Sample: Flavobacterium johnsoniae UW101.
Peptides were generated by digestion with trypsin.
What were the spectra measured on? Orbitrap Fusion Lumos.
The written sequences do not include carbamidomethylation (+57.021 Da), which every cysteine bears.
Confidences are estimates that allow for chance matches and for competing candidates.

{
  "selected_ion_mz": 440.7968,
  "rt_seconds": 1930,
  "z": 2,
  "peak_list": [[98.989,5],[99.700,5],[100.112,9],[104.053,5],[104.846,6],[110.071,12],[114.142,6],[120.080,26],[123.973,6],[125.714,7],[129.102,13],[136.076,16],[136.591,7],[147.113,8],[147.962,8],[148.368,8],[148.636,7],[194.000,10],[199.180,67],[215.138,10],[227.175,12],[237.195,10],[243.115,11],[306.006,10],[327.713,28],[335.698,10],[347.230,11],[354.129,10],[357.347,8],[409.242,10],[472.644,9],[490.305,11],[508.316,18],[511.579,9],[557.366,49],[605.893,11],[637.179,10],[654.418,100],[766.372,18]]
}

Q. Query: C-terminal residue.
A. K = lysine.

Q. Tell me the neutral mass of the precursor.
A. Take the m/z, subtract 1.00728, multiply what remains by 2, and you get 879.579 Da.

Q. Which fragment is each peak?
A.
654.418: y6
199.180: a2
557.366: y5
327.713: y6 2+
508.316: PPLTV internal
129.102: y1-H2O
227.175: b2
347.230: y3
409.242: PPLT internal
215.138: LT internal
147.113: y1

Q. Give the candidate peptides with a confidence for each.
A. ILPPLTVK
Estimated confidence: 90%

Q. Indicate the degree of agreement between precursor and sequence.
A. By calculation the m/z is 440.7969, which means an error of -0.3 ppm.

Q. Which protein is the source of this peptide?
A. Aminotransferase (Fjoh_3433, A5FEC5), residues 352 to 359.

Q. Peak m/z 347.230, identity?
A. The peak at m/z 347.230 is the ion y3, which here means the last 3 residues (TVK), charge 1+.

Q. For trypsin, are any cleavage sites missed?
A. No site was missed.